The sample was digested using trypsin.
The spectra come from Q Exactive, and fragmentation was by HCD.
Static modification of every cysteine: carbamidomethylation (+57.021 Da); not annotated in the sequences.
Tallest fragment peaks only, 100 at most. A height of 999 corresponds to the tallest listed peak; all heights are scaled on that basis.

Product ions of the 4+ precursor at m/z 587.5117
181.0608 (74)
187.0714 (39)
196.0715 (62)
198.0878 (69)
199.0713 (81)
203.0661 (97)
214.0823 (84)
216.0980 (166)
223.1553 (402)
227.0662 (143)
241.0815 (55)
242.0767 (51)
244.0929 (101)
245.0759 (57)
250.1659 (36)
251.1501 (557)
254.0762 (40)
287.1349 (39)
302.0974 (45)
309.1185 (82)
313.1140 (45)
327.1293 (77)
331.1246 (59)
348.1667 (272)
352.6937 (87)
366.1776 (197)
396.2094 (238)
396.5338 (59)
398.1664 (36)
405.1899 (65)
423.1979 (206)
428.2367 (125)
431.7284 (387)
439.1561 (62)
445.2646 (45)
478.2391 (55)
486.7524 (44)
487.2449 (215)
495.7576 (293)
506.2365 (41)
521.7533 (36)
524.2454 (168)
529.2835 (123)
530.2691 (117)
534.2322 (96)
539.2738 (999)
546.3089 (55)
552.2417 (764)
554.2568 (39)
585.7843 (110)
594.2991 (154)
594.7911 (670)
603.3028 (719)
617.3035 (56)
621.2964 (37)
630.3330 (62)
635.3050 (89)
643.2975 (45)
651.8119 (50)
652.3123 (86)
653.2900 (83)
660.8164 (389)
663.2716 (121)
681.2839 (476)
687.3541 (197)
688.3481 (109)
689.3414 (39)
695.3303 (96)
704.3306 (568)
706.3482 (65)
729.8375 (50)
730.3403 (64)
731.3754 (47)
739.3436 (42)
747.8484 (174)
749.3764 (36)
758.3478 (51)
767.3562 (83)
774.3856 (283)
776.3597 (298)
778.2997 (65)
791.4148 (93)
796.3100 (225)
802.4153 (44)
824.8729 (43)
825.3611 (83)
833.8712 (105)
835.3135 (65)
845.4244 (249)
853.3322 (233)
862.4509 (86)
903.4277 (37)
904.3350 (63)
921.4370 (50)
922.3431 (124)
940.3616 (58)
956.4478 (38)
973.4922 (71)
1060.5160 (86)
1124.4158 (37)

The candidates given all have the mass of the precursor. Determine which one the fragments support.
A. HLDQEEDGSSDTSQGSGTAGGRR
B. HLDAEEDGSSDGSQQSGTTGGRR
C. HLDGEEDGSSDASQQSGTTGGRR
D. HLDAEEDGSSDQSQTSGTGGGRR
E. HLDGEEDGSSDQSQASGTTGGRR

Pick E, HLDGEEDGSSDQSQASGTTGGRR. Series b and y, matched ions: 3 for A, 7 for B, 19 for C, 3 for D and 23 for E.

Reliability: very strong
Annotated peaks: [(539.27, "y11++"), (552.24, "b5"), (603.30, "y12++"), (594.79, "y12-NH3++"), (704.33, "y14++"), (251.15, "b2"), (681.28, "b6"), (223.16, "a2"), (660.82, "y13++"), (431.73, "y9++"), (776.36, "y16++"), (495.76, "y10++"), (774.39, "y8-NH3"), (348.17, "b3-H2O"), (845.42, "y9-NH3"), (396.21, "y8++"), (853.33, "b8"), (796.31, "b7"), (487.24, "y10-NH3++"), (423.20, "b4"), (366.18, "b3"), (687.35, "y7-NH3"), (747.85, "y15++"), (524.25, "a5"), (216.10, "internal QS"), (594.30, "y12-H2O++"), (227.07, "internal ED-H2O"), (428.24, "y4-NH3"), (529.28, "y5-NH3"), (663.27, "b6-H2O"), (530.27, "y11-H2O++"), (833.87, "y17++"), (244.09, "internal DQ"), (203.07, "internal SD"), (534.23, "b5-H2O"), (695.33, "y14-H2O++"), (791.41, "y8"), (352.69, "y7++"), (1060.52, "y11-NH3"), (862.45, "y9"), (653.29, "a6"), (767.36, "y16-H2O++"), (825.36, "y17-NH3++"), (198.09, "internal QS-H2O"), (405.19, "b4-H2O"), (778.30, "b7-H2O"), (630.33, "y6-NH3"), (331.12, "internal SDQ"), (940.36, "b9"), (245.08, "internal ED"), (546.31, "y5"), (651.81, "y13-H2O++"), (313.11, "internal SDQ-H2O"), (445.26, "y4"), (302.10, "internal DGE"), (486.75, "y10-H2O++"), (824.87, "y17-H2O++"), (287.13, "internal SQA"), (187.07, "internal GE"), (1124.42, "b11-H2O")]